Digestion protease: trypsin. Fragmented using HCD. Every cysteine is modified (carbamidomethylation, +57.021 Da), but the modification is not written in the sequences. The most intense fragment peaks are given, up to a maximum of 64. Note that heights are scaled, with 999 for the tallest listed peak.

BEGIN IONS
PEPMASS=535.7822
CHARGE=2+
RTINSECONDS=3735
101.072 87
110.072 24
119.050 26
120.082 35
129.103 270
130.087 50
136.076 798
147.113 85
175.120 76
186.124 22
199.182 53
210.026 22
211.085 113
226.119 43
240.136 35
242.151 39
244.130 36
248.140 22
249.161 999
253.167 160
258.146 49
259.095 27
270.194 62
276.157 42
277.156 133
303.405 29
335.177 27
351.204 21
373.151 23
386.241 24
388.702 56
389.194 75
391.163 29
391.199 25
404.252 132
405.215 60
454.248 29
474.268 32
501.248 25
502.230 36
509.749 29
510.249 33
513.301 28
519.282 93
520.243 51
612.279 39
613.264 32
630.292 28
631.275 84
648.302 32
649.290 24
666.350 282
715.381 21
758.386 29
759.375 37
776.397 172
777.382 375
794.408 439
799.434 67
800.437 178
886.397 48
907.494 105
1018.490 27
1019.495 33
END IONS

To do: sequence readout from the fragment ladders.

The precursor is at m/z 535.7822, its charge is 2+, and its neutral mass is 1069.550 Da.

The y ions, taken from the C-terminus, build up from water plus a proton (19.018):
y1 147.113: +128.095 = K
y2 276.157: +129.044 = E
y3 404.252: +128.095 = K
y4 519.282: +115.030 = D
y5 666.350: +147.068 = F
y6 794.408: +128.058 = Q
y7 907.494: +113.086 = L/I
Subtracting the last y ion from MH+: 163.06 = Y

Starting from a proton (1.007), the b series reads from the N-terminus:
b2 277.156: +276.149 = a gap that could be L/I + Y
b3 405.215: +128.059 = Q

The peptide assignment is YIQFDKEK, for which the calculated mass is 1069.544 Da. The mass differences alone cannot distinguish L from I.

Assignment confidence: 99%
Fragment matches: {"a2": 249.161, "Y immonium": 136.076, "y6": 794.408, "y5": 666.350, "y1-18": 129.103, "y6-18": 776.397, "b2": 277.156, "y3": 404.252, "y7": 907.494, "y4": 519.282, "Q immonium": 101.072, "y1": 147.113, "b3": 405.215, "y6-18^2": 388.702, "internal FDKE": 520.243, "y1-17": 130.087, "y2-18": 258.146, "y2": 276.157, "internal IQ": 242.151, "internal DK": 244.130, "F immonium": 120.082, "y7^2": 454.248, "internal QFD": 391.163, "internal FDK": 391.199, "y3-18": 386.241}